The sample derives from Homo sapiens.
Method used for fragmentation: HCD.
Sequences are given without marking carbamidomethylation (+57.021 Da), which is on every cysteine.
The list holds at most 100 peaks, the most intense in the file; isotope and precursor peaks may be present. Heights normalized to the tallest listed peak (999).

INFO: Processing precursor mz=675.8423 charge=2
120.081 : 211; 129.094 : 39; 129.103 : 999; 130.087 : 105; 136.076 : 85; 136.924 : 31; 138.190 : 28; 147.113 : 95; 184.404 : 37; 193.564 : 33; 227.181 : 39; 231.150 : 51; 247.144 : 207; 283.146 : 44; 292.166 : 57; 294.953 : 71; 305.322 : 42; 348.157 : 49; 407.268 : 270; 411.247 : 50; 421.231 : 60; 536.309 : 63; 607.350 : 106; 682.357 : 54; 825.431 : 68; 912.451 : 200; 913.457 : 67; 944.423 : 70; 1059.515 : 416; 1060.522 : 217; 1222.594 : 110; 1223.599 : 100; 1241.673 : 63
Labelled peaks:
147.11: y1
407.27: y3
536.31: y4
607.35: y5
825.43: y7
912.45: y8
1059.52: y9
1222.59: y10
292.17: b2
944.42: b8
129.10: y1-H2O
130.09: y1-NH3
421.23: b3-H2O
411.25: a3
348.16: internal AEF
120.08: imm F
136.08: imm Y
913.46: y8+i
1060.52: y9+i
1223.60: y10+i
Candidate: KYFSSMAEFLK
Confidence: very strong
Modified residues: none | Precursor error: +0.8 ppm | Backbone bonds with an ion: 8 of 10 | Protein's organism: Homo sapiens | Observed mass: 1349.670 Da | Stretches of unproven order: S5-M6, F9-L10